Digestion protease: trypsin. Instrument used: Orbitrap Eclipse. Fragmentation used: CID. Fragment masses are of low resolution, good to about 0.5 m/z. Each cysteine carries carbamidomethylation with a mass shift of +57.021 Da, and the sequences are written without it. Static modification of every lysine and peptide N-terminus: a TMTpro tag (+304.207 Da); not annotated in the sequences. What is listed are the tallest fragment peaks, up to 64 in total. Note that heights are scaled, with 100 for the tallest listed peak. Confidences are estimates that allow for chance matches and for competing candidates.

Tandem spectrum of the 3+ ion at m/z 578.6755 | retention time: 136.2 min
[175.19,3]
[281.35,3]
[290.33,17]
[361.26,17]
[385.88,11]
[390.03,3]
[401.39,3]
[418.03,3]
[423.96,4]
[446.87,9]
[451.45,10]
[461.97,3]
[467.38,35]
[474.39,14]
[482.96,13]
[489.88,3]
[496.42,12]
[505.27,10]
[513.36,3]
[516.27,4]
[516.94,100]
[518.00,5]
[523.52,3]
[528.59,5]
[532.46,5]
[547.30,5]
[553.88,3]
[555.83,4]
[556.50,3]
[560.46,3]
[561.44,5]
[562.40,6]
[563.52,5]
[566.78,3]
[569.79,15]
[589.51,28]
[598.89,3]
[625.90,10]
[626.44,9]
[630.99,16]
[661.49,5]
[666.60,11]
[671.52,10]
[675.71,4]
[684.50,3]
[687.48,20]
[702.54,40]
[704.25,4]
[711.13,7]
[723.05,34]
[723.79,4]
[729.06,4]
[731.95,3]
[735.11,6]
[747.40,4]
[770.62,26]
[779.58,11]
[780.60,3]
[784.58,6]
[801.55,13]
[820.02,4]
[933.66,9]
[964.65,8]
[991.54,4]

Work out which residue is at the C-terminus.
That is arginine (R).

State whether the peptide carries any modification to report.
No reportable modification.

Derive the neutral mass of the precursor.
The m/z less the proton mass (1.00728), all multiplied by 3, is 1733.005 Da.

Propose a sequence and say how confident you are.
LGPVVYVLDLADR (prob. 0.99)

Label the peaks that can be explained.
516.94 b7(2+)
702.54 y6
467.38 b6(2+)
723.05 b11(2+)
589.51 y5
770.62 b5
687.48 b10(2+)
290.33 y2
361.26 y3
474.39 y4
801.55 y7
482.96 y8(2+)
385.88 b5(2+)
671.52 b4
933.66 b6
964.65 y8
532.46 y9(2+)
401.39 y7(2+)
175.19 y1
684.50 y6-H2O

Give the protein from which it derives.
E3 ubiquitin-protein ligase MARCHF5 (Marchf5, Q3KNM2), residues 79 to 91.

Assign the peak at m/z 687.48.
m/z 687.48 is identified as b10(2+), representing the first 10 residues (LGPVVYVLDL), charge 2+.

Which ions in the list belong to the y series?
y1, y2, y3, y4, y5, y6, y7, y8 and y9.